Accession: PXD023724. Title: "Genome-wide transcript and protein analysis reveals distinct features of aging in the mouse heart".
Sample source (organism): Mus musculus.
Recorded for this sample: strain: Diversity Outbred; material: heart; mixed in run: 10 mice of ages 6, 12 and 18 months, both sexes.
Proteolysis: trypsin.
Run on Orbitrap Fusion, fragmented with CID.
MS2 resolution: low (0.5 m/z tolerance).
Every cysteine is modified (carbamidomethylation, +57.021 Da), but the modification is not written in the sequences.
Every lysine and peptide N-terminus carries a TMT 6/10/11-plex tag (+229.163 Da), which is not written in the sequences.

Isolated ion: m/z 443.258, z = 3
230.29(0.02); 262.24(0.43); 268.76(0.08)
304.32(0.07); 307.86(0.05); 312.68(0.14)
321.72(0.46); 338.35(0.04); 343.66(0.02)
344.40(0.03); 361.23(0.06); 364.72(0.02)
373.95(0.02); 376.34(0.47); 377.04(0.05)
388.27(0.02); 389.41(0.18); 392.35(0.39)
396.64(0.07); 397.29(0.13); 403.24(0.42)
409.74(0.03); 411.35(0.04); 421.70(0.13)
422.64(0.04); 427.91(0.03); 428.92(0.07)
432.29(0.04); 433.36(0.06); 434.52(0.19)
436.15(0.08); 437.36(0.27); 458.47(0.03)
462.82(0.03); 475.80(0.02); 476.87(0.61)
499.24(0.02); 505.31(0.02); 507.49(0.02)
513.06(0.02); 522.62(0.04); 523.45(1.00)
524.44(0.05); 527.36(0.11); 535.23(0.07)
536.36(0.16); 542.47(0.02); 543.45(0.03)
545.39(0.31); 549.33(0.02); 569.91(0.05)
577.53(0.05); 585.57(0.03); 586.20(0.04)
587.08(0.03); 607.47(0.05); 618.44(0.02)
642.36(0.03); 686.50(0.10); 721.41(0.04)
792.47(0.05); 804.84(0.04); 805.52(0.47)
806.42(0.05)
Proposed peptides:
- EVSPYFK | fairly high, 95%
Modifications: only the fixed ones | Chemical formula: C58[13C]8H100N10[15N]2O16 | Protein: Alpha-1-syntrophin (Snta1, Q61234) | Organism: Mus musculus | Order taken from the database: E1-V2
Peak labels:
262.24: y2++
312.68: b4-H2O++
321.72: b4++
376.34: y1+
392.35: y4++
403.24: b5++
437.36: precursor-H2O+++
458.47: b2+
476.87: b6++
523.45: y2+
524.44: y2+ M+1
527.36: b3-H2O+
545.39: b3+
642.36: b4+
686.50: y3+
805.52: b5+
806.42: b5+ M+1